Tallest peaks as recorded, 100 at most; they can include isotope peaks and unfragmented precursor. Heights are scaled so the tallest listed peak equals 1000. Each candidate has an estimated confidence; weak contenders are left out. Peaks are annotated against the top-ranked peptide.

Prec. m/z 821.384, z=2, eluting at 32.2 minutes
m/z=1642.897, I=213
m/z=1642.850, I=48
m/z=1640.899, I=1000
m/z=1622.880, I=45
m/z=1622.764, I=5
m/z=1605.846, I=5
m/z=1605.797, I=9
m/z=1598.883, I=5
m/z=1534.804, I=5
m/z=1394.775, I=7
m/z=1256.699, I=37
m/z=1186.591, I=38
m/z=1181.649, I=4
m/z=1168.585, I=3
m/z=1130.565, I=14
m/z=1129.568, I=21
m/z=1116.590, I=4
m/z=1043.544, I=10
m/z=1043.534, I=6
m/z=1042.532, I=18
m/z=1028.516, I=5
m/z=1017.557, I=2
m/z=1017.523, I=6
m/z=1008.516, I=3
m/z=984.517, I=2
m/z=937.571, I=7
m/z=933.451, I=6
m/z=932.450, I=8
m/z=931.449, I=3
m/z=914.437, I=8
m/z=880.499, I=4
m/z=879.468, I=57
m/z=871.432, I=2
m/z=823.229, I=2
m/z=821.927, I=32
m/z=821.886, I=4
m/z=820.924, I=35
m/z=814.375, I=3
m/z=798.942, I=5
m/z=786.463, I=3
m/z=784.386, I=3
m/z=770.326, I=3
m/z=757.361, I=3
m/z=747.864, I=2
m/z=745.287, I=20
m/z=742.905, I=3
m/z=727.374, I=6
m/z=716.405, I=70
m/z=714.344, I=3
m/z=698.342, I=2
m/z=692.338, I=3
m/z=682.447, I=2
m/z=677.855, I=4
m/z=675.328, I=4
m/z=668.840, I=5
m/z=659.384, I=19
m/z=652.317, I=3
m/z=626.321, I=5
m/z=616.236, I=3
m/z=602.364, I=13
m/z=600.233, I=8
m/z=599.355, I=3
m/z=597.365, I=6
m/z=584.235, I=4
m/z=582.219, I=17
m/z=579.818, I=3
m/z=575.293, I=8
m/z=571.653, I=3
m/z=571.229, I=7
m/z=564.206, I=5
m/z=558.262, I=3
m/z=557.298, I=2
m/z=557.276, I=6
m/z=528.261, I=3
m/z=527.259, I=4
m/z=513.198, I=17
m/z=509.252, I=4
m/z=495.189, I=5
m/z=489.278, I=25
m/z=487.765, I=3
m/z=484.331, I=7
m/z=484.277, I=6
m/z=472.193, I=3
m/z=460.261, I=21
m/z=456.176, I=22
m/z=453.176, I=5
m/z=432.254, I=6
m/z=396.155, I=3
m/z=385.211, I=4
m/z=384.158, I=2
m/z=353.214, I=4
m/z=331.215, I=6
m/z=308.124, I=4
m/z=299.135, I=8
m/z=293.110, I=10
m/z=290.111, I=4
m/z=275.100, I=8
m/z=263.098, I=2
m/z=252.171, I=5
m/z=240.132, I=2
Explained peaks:
m/z 275.100: b2-18
m/z 290.111: internal YGS-18
m/z 293.110: b2
m/z 308.124: internal YGS
m/z 384.158: internal YYG
m/z 432.254: y4
m/z 456.176: b3
m/z 489.278: y5
m/z 495.189: b4-18
m/z 513.198: b4
m/z 582.219: b5-18
m/z 600.233: b5
m/z 602.364: y6
m/z 659.384: y7
m/z 675.328: y13(2+)
m/z 716.405: y8
m/z 745.287: b6-18
m/z 879.468: y9
m/z 1042.532: y10
m/z 1043.534: y10 isotope
m/z 1043.544: y10 isotope
m/z 1129.568: y11
m/z 1130.565: y11 isotope
m/z 1168.585: y12-18
m/z 1186.591: y12
Sequence: [+42.0106]-SYYGSYYGGLGSGIR
Conf.: 99%
Modified residues: acetylation on the N-terminus; Elemental formula: C75H104N18O24; Calculated mass: 1640.7471 Da; Explained intensity: 20%; Backbone bonds with an ion: 10 of 14; Order taken from the database: S1-Y2, S12-R15

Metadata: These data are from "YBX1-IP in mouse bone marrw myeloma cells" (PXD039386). Organism: Mus musculus. Sample details: material: bone marrow myeloma cells; treatment: immunoprecipitation with anti-YBX1 antibody; extract: YBX1 immunoprecipitate, in-gel trypsin digest. Digested with trypsin. For these measurements the instrument was Q Exactive HF and fragmentation was done by CID.